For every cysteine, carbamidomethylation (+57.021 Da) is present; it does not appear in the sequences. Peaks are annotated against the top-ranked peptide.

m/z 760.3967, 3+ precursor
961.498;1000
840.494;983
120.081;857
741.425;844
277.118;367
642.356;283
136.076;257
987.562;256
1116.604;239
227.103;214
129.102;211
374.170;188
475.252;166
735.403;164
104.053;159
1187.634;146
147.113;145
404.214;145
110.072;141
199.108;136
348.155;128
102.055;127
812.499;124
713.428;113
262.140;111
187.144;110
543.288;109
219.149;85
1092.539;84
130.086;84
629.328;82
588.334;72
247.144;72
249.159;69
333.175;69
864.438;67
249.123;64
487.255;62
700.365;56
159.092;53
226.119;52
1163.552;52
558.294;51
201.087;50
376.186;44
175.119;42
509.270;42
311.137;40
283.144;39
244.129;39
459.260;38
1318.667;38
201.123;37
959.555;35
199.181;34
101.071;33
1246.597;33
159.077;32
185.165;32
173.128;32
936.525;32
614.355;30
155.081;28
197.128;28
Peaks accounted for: 102.055 = imm. E | 104.053 = imm. M | 120.081 = imm. F | 129.102 = y1-H2O | 130.086 = y1-NH3 | 147.113 = y1 | 199.108 = int PE-CO | 201.087 = int EA | 219.149 = int VF-CO | 227.103 = int PE | 244.129 = y2-H2O | 247.144 = int VF | 249.123 = int FE-CO | 262.140 = y2 | 277.118 = int FE | 333.175 = y3 | 348.155 = int FEA | 374.170 = int PEF | 376.186 = int VFE | 404.214 = y4 | 475.252 = y5 | 487.255 = int PEFL | 543.288 = b5 | 558.294 = int PEFLA | 588.334 = y6 | 629.328 = int PEFLAA | 642.356 = b6 | 713.428 = a7 | 735.403 = y7 | 741.425 = b7 | 812.499 = a8 | 840.494 = b8 | 864.438 = y8 | 961.498 = y9 | 987.562 = b9 | 1092.539 = y10 | 1116.604 = b10 | 1187.634 = b11
Peptide call: RLGSEVVVFEAMPEFLAAADK 99%
Modified residues: none | Chemical formula: C103H163N25O31S | Calculated monoisotopic mass: 2278.1668 Da | Precursor mass error: +0.7 ppm | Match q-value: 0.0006 | Measured neutral mass: 2278.168 Da

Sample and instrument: Proteolysis: trypsin. The mass spectrometer used for acquisition was Q Exactive. Fragment peaks have been charge-reduced to 1+ wherever their charge could be determined.